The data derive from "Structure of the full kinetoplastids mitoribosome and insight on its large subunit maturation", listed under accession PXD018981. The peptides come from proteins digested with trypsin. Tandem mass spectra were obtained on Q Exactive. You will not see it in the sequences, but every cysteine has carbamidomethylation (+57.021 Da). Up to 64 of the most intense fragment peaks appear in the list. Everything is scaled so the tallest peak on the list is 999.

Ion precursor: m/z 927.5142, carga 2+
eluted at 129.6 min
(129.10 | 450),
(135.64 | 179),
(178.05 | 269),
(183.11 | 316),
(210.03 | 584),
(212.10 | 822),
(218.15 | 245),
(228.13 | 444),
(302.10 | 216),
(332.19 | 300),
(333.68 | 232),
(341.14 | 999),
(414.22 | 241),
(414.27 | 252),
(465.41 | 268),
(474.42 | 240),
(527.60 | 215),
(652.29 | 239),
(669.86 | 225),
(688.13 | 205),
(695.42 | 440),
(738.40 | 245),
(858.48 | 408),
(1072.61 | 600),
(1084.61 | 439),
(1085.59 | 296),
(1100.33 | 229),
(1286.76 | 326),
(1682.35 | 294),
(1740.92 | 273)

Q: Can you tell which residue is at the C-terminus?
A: Residue: lysine (K).

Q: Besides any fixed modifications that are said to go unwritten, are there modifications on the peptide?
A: No modifications to list.

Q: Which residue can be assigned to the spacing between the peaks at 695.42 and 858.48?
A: The observed gap, 163.06, agrees with the residue mass of tyrosine (Y), 163.06.

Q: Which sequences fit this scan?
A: LNPNETITLYHLLNAK
ID confidence: firm, 99%

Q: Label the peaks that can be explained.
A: 129.10 [y1-H2O], 218.15 [y2], 228.13 [b2], 332.19 [y3], 341.14 [internal PNE], 652.29 [b6-NH3], 695.42 [y6], 858.48 [y7], 1072.61 [y9], 1286.76 [y11], 1740.92 [y15]